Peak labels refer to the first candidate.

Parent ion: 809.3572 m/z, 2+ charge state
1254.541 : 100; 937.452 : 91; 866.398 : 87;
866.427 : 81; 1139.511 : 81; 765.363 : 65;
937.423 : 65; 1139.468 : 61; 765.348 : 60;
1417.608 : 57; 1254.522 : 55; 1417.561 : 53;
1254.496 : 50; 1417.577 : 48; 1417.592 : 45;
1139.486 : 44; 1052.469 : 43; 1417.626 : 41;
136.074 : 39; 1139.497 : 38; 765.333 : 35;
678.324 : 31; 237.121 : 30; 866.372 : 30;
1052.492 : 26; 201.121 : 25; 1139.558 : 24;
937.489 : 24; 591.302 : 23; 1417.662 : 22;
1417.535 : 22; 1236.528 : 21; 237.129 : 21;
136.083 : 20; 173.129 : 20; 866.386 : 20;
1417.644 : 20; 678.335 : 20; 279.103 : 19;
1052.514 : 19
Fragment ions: {"937.452": "y9+", "866.398": "y8+", "765.363": "y7+", "1254.522": "y12+", "1417.592": "y13+", "1052.469": "y10+", "136.074": "imm. Y", "1139.497": "y11+", "678.324": "y6+", "201.121": "b2+", "591.302": "y5+", "1236.528": "y12-H2O+", "173.129": "a2+"}
Peptide call: VTYDSDATSSACREL (confidence 0.99)
Mods: none; Chemical formula: C65H104N18O28S; Calculated monoisotopic mass: 1616.6988 Da; Bond coverage: 9 of 14; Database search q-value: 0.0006; Protein match: Leptin receptor gene-related protein (LEPROT, O15243); Precursor neutral mass: 1616.700 Da; Order not shown by the fragments: V1-T2, A11-L15

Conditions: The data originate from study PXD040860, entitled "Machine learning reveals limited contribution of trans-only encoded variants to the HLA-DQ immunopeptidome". Species: Homo sapiens. Sample conditions: run type: fraction series; strain: IHW09090; material: HLA-homozygous B lymphoblastoid cells; medium: RPMI with 15% fetal bovine serum and sodium pyruvate; extract: HLA-DQ-bound peptides (SPVL3 antibody affinity eluate); fraction: RP-HPLC fraction 19. Prep note: protease digestion skipped. The mass spectrometer was TripleTOF 5600.